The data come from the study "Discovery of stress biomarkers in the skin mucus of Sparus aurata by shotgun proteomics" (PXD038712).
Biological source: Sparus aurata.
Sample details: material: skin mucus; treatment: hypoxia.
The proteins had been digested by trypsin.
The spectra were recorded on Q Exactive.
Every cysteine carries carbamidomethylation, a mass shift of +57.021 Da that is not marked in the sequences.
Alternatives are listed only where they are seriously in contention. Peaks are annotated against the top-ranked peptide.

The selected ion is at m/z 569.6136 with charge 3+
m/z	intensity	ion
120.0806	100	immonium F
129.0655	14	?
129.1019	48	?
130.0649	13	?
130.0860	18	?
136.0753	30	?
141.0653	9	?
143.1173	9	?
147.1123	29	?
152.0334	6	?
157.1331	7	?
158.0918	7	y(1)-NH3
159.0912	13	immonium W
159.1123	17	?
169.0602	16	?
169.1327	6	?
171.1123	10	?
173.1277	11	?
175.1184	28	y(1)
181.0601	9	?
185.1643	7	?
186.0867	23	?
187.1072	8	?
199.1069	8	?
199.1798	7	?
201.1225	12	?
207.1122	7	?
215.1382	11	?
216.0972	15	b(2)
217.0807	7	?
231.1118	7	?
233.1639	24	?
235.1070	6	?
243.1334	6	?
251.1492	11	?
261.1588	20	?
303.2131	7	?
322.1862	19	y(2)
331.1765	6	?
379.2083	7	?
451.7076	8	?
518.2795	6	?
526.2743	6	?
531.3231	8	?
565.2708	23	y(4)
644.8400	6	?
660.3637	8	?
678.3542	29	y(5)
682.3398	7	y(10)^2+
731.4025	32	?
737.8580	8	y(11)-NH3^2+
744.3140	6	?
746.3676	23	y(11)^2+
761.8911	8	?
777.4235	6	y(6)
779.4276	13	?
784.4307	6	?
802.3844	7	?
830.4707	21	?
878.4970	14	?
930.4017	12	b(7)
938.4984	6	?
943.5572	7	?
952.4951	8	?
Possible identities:
#1 SQQERDWVLNEFR [99%]
PTMs: none | Bond coverage: 7 of 12 | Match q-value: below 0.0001 | Taxon: Sparus aurata | Precursor neutral mass: 1705.819 Da